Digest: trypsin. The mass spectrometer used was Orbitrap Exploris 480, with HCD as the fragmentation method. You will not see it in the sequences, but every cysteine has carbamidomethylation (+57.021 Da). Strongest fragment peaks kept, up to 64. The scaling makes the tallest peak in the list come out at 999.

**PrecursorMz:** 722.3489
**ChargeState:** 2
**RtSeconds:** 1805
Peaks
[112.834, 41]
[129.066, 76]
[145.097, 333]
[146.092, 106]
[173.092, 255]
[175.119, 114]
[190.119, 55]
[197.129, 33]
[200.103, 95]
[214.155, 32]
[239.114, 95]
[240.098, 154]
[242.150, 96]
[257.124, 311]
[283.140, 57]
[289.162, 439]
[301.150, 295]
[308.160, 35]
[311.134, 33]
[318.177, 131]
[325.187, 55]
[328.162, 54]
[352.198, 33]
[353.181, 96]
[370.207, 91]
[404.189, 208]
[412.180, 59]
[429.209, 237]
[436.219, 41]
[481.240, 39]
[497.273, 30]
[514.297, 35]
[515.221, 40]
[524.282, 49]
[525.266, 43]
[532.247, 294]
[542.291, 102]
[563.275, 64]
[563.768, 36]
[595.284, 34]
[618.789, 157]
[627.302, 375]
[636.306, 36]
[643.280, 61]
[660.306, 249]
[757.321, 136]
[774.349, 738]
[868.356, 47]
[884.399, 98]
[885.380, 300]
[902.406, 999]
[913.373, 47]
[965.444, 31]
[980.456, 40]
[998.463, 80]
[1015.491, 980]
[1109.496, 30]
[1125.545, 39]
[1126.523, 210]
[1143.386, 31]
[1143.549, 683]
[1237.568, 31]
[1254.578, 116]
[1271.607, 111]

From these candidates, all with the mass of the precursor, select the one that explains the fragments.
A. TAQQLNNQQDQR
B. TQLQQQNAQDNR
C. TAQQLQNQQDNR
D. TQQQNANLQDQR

C - TAQQLQNQQDNR. Tally of matched b and y ions: 10 for A, 4 for B, 15 for C and 1 for D.

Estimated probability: 99%
Peak annotations: y7 = 902.406, y8 = 1015.491, y6 = 774.349, y9 = 1143.549, y2 = 289.162, y10-H2O++ = 627.302, a2 = 145.097, int QQ = 257.124, y7-NH3 = 885.380, b3 = 301.150, y4 = 532.247, b2 = 173.092, y5 = 660.306, b4 = 429.209, y9-NH3 = 1126.523, y3 = 404.189, y6-NH3 = 757.321, y10-NH3 = 1254.578, y1 = 175.119, y10 = 1271.607, b5 = 542.291, y7-H2O = 884.399, int QL = 242.150, int AQ = 200.103, int QQL = 370.207, y8-NH3 = 998.463, y9-H2O++ = 563.275, y5-NH3 = 643.280, b4-NH3 = 412.180, b3-H2O = 283.140, int AQQ = 328.162, b5-H2O = 524.282, b5-NH3 = 525.266, y4-NH3 = 515.221, y9-H2O = 1125.545, y9-NH3++ = 563.768, y10++ = 636.306, a5 = 514.297, int QL-CO = 214.155